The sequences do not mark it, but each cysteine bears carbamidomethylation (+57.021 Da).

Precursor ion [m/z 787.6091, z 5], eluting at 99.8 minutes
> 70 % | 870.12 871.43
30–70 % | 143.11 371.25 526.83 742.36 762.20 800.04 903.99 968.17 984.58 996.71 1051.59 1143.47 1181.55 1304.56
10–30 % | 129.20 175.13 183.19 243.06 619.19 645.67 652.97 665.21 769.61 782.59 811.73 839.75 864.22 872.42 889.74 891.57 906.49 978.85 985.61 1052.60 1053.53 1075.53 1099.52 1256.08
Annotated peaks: 175.13: y1 +R; 526.83: y9^2; 1181.55: y10 +E; 811.73: y14^2; 1099.52: y19^2; 762.20: y20^3 +S; 800.04: y21^3 +I; 1256.08: y22^2 +I; 1304.56: y23^2 +P; 871.43: b9; 984.58: b10 +I; 769.61: b15^2; 143.11: a2; 742.36: y7 or b8; 985.61: b10 iso1
Putative peptide: GLMAKPSGEIIETPIISNFKEGLDVLEYFNSTHGAR
Reliability: 90%
Mods: none
Monoisotopic mass: 3932.9982 Da
Matched intensity: 41%
Bonds covered: 11 of 35
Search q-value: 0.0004
Protein match: DNA-directed RNA polymerase subunit beta' (rpoC, A9W8N9)

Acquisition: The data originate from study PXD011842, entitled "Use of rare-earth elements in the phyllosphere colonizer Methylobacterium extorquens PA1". The sample material stems from Methylorubrum extorquens PA1. The peptides result from digestion with trypsin. Run on Orbitrap Fusion, fragmented with HCD. Fragments were measured at unit resolution, so match them within 0.5 m/z.